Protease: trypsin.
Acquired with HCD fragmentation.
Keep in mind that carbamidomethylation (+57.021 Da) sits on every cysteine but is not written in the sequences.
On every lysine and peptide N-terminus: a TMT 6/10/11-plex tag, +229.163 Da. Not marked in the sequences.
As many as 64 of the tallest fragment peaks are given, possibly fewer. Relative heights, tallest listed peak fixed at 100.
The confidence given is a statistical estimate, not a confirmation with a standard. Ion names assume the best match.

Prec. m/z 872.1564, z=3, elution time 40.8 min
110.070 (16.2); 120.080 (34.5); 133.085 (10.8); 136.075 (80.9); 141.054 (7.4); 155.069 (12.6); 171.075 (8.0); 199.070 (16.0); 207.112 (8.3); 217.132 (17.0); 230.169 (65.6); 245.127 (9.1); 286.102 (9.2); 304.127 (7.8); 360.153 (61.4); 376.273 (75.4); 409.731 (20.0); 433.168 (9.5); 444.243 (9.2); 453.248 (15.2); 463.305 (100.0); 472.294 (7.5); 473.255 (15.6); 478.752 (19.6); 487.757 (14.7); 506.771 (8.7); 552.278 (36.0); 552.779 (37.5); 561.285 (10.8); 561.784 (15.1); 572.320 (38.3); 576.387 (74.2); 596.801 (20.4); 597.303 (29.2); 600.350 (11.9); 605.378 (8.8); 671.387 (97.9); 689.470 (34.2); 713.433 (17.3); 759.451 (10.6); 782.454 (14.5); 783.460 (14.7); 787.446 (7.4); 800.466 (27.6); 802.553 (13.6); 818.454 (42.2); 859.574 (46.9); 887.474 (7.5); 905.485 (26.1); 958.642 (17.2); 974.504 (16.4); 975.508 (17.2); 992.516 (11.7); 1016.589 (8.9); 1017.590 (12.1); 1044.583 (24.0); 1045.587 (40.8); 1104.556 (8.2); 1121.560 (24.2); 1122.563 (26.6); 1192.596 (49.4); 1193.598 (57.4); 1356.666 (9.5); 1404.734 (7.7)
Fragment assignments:
y1	376.273
y2	463.305
y3	576.387
y4	689.470
y5	802.553
y6	859.574
y7	958.642
b2	473.255
b3	572.320
b4	671.387
b5	818.454
b6	905.485
b7	992.516
b8	1121.560
b9	1192.596
b6-H2O	887.474
b7-H2O	974.504
imm(F)	120.080
imm(Y)	136.075
cleaved tag	230.169
b7-H2O 13C	975.508
b8 13C	1122.563
b9 13C	1193.598
Sequence: QDVVFSSEAYSTLVGLLLSK [99%]
Modified residues: only the fixed ones; Formula: C114[13C]8H198N24[15N]2O36; Mass error: -7.5 ppm; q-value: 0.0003; Precursor neutral mass: 2613.447 Da